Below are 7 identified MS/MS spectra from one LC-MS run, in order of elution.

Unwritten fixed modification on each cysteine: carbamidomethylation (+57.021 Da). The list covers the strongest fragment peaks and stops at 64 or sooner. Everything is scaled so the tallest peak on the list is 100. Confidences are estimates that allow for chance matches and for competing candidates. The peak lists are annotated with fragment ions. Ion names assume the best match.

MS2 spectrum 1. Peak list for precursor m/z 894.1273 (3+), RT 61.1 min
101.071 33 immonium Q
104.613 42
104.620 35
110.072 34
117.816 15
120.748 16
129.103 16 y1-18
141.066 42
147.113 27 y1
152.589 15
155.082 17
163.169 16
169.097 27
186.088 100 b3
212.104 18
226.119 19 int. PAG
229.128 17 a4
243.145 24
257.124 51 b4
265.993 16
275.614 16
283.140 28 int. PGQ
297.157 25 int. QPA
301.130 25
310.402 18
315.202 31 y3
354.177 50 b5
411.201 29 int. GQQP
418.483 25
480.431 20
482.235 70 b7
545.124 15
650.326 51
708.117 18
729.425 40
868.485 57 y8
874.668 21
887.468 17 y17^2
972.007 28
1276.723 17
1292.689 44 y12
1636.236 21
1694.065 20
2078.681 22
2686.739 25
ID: GGAAPAGQQPAPGQQAPAQQPAKQEPAK picked at isotope +1
How sure: 90%
Other possibilities: nothing close
Modified residues: none
Calculated mass: 2678.3525 Da
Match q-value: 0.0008
Organism: Bordetella bronchiseptica

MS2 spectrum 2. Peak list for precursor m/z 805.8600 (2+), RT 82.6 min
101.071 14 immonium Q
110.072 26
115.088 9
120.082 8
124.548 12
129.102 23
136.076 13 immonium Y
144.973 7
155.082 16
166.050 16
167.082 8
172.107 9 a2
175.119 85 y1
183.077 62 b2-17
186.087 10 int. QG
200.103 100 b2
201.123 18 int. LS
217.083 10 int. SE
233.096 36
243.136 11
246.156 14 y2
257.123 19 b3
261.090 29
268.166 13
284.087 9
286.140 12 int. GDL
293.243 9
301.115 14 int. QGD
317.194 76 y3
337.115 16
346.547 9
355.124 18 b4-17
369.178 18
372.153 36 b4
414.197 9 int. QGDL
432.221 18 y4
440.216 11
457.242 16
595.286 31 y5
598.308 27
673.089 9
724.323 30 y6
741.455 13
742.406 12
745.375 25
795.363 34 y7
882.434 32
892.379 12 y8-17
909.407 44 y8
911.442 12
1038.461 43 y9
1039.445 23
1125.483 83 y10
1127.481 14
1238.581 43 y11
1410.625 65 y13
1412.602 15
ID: AQGDLSENAEYDAAR picked at isotope +1
How sure: 99%
Other possibilities: nothing close
Modified residues: none
Calculated mass: 1608.7016 Da
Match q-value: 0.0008
Organism: Bordetella bronchiseptica

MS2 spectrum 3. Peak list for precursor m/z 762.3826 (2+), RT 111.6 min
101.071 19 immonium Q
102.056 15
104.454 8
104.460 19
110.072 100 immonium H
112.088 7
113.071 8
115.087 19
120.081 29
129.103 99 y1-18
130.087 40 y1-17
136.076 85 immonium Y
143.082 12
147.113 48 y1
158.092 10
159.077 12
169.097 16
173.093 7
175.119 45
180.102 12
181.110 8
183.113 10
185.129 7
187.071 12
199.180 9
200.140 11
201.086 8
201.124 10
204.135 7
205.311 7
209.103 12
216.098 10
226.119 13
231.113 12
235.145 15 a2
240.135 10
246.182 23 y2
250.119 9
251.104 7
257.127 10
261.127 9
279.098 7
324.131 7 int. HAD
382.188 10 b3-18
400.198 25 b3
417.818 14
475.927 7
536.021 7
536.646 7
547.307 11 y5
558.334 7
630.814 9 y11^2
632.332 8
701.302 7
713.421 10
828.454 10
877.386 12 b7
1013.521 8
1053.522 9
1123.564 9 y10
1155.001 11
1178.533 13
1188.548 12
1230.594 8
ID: YVHADQYVSDVVK picked at isotope +1
How sure: 99%
Other possibilities: nothing close
Modified residues: none
Calculated mass: 1521.7464 Da
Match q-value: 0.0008
Organism: Bordetella bronchiseptica

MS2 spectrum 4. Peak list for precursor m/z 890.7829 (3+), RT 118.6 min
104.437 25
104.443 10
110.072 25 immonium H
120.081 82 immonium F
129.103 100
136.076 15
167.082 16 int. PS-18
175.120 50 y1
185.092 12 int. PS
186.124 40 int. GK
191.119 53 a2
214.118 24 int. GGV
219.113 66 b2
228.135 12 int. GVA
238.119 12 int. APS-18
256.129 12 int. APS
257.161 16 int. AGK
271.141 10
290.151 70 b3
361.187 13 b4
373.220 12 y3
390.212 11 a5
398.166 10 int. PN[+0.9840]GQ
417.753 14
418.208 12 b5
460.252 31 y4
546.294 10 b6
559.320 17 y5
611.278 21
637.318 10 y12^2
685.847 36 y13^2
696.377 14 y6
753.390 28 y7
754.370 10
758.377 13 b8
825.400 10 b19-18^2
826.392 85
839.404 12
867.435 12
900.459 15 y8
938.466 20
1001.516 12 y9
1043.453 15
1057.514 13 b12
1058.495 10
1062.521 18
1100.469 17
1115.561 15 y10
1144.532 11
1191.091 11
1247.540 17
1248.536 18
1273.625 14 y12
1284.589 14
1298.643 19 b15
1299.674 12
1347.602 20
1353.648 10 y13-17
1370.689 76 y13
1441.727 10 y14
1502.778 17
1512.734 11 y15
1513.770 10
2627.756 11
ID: AFAAGKPN[+0.9840]GQGGVAAPSANTFGHVSPTR picked at isotope +2
How sure: 90%
Other possibilities: nothing close
Modified residues: deamidation on N8
Calculated mass: 2667.3154 Da
Organism: Bordetella bronchiseptica

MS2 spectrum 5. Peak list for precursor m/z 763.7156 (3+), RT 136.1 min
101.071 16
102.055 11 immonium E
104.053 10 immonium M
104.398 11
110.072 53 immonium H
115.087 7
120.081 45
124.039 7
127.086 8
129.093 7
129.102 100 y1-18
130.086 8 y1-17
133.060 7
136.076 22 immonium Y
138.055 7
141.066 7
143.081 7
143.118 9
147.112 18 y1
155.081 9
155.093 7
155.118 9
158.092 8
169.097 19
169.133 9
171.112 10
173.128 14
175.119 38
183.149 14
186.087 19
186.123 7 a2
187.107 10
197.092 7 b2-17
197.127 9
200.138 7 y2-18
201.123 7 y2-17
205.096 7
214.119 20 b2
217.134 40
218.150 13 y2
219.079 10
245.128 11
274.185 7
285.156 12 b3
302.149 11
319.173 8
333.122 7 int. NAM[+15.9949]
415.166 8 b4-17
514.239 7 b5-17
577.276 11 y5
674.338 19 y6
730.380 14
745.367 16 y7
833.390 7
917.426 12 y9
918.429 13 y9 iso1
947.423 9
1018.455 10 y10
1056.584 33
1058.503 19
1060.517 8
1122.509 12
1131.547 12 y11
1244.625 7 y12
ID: VNAM[+15.9949]VYGGHVLLTGDAPTEEAK picked at isotope +1
How sure: 99%
Other possibilities: nothing close
Modified residues: oxidation on M4
Calculated mass: 2287.1154 Da
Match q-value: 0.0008
Organism: Bordetella bronchiseptica

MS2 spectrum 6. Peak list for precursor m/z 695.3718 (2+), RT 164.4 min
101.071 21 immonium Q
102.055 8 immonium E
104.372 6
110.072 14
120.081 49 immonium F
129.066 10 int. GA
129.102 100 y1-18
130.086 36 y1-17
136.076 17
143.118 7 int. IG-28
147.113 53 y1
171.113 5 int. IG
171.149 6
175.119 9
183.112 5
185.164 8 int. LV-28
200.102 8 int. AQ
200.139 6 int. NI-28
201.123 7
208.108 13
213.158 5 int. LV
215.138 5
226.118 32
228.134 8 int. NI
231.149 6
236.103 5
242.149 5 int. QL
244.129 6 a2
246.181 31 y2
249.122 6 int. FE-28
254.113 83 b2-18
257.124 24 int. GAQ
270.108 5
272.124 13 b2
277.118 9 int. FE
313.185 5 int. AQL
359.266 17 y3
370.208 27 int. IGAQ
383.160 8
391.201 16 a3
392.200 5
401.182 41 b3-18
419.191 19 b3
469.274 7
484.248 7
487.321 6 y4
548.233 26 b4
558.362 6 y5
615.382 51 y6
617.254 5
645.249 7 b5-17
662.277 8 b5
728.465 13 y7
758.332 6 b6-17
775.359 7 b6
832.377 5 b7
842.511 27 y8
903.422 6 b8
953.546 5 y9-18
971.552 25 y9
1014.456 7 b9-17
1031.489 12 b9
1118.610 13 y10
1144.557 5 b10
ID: [+27.9949]-DKFENIGAQLVK
How sure: 85%
Other possibilities: none of these (15%)
Modified residues: formylation on the N-terminus
Calculated mass: 1388.7300 Da
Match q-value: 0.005
Organism: Bordetella bronchiseptica

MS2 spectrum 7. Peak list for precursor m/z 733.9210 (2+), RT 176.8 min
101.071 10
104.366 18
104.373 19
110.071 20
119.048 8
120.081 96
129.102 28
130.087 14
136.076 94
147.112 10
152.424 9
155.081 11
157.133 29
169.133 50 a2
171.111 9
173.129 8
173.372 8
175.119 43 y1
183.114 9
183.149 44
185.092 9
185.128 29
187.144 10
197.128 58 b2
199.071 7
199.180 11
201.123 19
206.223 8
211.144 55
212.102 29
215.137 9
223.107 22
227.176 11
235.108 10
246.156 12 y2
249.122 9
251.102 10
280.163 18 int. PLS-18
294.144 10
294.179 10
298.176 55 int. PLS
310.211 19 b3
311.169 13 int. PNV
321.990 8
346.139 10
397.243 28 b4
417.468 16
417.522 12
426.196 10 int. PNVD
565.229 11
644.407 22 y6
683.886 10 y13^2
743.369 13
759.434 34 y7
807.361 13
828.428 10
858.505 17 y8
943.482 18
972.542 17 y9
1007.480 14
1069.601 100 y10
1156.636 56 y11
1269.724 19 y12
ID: VPLSPNVDATILAR picked at isotope +1
How sure: 99%
Other possibilities: nothing close
Modified residues: none
Calculated mass: 1464.8300 Da
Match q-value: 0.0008
Organism: Bordetella bronchiseptica

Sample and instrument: This one is from Bordetella bronchiseptica. French press lysis; ultracentrifugation into soluble and insoluble fractions; short SDS-PAGE stacking, one gel slice per sample, in-gel trypsin digestion; nanoLC C18 500 mm, 170 min gradient; Q Exactive HCD top-15 DDA. Conditions of this sample: material: cells; medium: Stainer-Scholte medium. Protein digestion was performed with trypsin. What were the spectra measured on? Q Exactive.